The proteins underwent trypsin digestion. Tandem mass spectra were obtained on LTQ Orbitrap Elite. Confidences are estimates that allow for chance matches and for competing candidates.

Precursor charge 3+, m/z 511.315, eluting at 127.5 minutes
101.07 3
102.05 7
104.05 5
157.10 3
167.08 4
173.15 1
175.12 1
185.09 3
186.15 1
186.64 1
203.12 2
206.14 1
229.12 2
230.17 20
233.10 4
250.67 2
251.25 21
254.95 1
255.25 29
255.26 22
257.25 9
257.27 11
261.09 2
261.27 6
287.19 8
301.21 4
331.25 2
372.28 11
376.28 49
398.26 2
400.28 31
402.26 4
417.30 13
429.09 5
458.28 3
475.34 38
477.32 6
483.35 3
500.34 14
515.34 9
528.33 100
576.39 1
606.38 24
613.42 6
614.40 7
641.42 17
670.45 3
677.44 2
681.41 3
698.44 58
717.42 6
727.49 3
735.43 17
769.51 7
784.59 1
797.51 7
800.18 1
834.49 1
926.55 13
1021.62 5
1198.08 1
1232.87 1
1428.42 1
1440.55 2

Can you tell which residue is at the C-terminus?
Lysine (K).

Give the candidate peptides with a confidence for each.
[TMT6plex]-GLQIGVEMVK[TMT6plex]
Confidence: almost certain

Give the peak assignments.
b(3) 528.33, b(5) 698.44, y(1) 376.28, y(2) 475.34, b(2) 400.28, y(3) 606.38, tag ion 230.17, y(4) 735.43, b(4) 641.42, a(3) 500.34, b(7) 926.55, a(2) 372.28, b(1) 287.19, b(6) 797.51, a(6) 769.51, imm. E 102.05, a(4) 613.42, y(4)-H2O 717.42, imm. M 104.05, int(EM-CO) 233.10, int(GV) 157.10, imm. Q 101.07, a(5) 670.45, b(5)-NH3 681.41, int(EM) 261.09, int(VE) 229.12, y(5) 834.49

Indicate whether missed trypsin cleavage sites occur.
No missed sites.

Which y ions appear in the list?
y1, y2, y3, y4 and y5.

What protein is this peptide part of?
Alanine--glyoxylate aminotransferase 2, mitochondrial (A0A3Q2D6X2), residues 440 to 449; it is shared, with other genes numbering 1.

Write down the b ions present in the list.
b1, b2, b3, b4, b5, b6 and b7.